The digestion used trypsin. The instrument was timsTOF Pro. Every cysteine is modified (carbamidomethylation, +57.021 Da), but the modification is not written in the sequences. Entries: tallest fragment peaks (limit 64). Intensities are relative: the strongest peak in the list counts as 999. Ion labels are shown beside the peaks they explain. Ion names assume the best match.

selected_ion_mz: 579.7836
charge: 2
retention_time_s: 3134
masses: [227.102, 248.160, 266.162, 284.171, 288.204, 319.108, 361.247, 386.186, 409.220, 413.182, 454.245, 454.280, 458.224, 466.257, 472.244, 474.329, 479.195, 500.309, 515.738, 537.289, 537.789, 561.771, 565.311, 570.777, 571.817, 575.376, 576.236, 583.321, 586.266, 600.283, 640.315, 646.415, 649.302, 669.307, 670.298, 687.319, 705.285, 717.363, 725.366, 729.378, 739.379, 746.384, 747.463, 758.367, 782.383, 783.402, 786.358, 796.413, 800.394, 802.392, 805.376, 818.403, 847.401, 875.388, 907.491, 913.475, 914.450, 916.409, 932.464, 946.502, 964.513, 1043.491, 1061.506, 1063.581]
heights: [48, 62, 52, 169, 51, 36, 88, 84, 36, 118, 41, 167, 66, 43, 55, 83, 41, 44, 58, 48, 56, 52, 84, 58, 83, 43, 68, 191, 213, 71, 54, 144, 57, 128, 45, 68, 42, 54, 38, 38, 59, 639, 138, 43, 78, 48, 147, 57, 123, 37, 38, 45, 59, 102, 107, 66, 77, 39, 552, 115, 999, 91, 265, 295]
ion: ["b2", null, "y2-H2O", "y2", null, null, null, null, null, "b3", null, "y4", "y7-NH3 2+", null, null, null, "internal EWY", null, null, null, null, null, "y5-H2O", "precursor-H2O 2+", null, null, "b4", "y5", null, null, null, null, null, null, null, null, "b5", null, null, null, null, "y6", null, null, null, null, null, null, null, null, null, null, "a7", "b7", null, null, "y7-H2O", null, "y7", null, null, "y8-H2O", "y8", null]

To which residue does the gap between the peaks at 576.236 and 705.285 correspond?
The residue matching the gap of 129.049 is glutamate (E), residue mass 129.043.

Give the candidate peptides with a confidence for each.
PEWYEGLHK
Confidence: 99%

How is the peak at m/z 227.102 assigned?
Assignment for m/z 227.102: b2, i.e. the first 2 residues (PE), charge 1+.

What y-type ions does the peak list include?
y2, y4, y5, y6, y7 and y8.

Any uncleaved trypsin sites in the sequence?
No missed cleavages.